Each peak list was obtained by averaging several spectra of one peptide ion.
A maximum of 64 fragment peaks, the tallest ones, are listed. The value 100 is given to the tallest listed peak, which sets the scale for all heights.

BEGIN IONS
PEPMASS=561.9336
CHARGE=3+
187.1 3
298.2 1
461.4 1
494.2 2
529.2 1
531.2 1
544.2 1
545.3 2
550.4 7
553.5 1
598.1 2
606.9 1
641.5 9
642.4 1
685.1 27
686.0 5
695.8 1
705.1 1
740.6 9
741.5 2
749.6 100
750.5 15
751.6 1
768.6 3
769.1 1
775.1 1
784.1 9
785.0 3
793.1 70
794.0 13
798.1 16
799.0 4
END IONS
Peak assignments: y9^2+ 598.1; y10^2+ 641.5; y11^2+ 685.1; y12^2+ 749.6; y13^2+ 793.1; b2 187.1; y12-18^2+ 740.6; y13-18^2+ 784.1
Best candidate: VSESSC(+57.02)LC(+57.02)LQMNKK
Certainty: 0.99
PTMs: carbamidomethylation on C6 and carbamidomethylation on C8
Theoretical neutral mass: 1682.7790 Da
Matched intensity: 72%
From protein: Riboflavin-binding protein (P02752)
Protein positions: 179-192
Taxon: Gallus gallus
Stretches of unproven order: C6-K14

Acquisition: The sample originates from Gallus gallus. The fragments were produced by CID. Expect fragment mass errors of up to 0.5 m/z.